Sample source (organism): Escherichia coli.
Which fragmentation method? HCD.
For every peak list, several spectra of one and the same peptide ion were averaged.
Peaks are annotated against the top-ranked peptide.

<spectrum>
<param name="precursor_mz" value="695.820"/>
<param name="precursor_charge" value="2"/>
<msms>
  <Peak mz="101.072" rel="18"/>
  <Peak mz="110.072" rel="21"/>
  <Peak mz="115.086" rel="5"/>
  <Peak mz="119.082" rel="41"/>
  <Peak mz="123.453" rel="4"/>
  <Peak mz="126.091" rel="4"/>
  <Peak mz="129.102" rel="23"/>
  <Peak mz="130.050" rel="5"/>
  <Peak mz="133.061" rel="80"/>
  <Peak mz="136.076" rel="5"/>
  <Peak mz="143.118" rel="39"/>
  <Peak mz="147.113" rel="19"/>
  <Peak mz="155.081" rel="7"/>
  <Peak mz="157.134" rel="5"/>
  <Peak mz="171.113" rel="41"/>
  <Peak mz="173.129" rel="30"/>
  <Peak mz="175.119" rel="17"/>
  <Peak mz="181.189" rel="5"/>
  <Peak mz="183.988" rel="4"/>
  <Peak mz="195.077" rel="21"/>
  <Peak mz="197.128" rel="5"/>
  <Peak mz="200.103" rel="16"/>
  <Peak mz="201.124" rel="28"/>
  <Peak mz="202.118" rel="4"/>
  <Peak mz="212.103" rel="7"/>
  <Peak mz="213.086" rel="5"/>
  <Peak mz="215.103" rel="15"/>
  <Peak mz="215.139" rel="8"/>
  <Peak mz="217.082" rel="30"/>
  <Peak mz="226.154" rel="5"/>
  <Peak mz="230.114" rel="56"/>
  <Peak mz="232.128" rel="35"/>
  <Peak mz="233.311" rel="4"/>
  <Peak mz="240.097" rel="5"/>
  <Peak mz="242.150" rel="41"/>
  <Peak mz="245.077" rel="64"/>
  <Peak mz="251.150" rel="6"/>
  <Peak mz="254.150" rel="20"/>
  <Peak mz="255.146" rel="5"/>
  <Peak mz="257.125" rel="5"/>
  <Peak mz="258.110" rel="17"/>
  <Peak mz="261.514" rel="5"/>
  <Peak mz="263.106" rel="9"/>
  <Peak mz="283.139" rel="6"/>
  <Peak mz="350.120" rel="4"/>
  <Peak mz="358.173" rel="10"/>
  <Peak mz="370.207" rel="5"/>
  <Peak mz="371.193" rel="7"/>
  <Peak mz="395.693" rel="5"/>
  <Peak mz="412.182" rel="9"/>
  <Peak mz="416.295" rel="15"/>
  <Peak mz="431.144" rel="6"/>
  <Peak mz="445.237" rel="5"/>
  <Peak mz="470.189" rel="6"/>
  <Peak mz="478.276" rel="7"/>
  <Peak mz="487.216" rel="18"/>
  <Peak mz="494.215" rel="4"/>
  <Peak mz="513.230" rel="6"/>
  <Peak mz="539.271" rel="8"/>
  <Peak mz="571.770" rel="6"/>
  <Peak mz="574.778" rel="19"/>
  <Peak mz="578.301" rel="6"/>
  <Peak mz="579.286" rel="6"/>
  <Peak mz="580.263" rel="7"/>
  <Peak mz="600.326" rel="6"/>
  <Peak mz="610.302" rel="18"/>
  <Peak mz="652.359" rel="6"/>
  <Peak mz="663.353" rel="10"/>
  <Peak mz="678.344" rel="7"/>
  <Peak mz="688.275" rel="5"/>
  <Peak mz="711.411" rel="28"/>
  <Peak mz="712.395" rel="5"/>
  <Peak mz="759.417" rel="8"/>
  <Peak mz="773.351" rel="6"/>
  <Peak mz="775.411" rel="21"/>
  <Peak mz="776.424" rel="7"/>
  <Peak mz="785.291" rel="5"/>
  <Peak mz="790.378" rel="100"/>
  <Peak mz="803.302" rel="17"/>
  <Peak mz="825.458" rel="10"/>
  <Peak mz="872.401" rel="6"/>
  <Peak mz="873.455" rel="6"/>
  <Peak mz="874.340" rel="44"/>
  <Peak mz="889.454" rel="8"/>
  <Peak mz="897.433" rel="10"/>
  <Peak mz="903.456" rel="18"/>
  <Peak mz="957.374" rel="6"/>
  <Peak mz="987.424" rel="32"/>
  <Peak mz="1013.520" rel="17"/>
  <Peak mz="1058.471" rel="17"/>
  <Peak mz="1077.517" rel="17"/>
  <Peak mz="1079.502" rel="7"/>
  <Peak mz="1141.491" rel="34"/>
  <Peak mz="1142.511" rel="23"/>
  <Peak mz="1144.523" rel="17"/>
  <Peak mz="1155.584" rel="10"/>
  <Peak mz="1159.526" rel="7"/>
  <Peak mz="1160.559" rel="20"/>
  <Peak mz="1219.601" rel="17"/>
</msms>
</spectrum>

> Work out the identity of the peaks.
133.061 y1; 215.103 y2-NH3; 217.082 a2; 232.128 y2; 245.077 b2; 371.193 DAIA internal; 431.144 b4; 494.215 b9^2+; 580.263 b11^2+; 688.275 b6; 785.291 b7-H2O; 803.302 b7; 874.340 b8; 987.424 b9; 1058.471 b10; 1141.491 b11-H2O; 1142.511 b11-H2O iso1; 1159.526 b11

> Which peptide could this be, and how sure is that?
1. DEADEKDAIATVN 99%

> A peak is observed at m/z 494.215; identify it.
At m/z 494.215 the ion is b9^2+, which denotes the first 9 residues (DEADEKDAI), charge 2+.